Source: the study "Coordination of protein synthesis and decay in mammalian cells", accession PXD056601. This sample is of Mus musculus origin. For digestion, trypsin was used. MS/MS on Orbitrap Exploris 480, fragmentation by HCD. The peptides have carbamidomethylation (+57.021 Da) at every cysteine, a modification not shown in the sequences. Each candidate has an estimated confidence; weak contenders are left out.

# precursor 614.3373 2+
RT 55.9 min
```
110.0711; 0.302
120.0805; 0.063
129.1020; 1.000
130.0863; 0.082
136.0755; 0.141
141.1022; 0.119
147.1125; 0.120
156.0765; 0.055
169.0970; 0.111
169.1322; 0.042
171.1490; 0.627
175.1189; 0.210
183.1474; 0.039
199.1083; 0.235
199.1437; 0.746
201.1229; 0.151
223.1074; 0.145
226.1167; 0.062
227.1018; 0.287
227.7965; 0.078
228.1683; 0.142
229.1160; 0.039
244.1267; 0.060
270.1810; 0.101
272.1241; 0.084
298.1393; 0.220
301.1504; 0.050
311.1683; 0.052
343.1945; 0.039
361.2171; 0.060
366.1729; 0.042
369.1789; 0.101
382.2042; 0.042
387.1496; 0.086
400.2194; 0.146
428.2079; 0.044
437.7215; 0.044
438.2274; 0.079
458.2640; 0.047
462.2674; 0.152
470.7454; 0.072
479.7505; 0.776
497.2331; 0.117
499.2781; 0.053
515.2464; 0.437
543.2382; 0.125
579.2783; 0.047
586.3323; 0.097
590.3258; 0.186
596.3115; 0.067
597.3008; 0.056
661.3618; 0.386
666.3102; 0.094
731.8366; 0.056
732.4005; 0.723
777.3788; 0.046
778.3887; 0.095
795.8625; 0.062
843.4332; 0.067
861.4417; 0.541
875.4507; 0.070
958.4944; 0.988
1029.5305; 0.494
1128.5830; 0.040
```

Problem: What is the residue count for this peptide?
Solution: Residue count: 12.

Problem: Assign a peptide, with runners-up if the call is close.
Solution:
1. VVAPEAAQTSVR - firm, 99%

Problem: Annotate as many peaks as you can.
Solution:
175.12  y1
361.22  y3
462.27  y4
590.33  y5
661.36  y6
732.40  y7
861.44  y8
958.49  y9
479.75  y9^2
1029.53  y10
199.14  b2
270.18  b3
843.43  y8-H2O
470.75  y9-H2O^2
171.15  a2
141.10  internal AP-CO
169.10  internal AP
199.11  internal PE-CO
227.10  internal PE
272.12  internal EAA
298.14  internal APE
301.15  internal AQT
369.18  internal APEA
497.23  internal PEAAQ

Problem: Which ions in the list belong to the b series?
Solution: b2 and b3.

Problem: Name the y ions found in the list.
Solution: y1, y3, y4, y5, y6, y7, y8, y9 and y10.

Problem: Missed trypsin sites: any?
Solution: Missed sites: 0.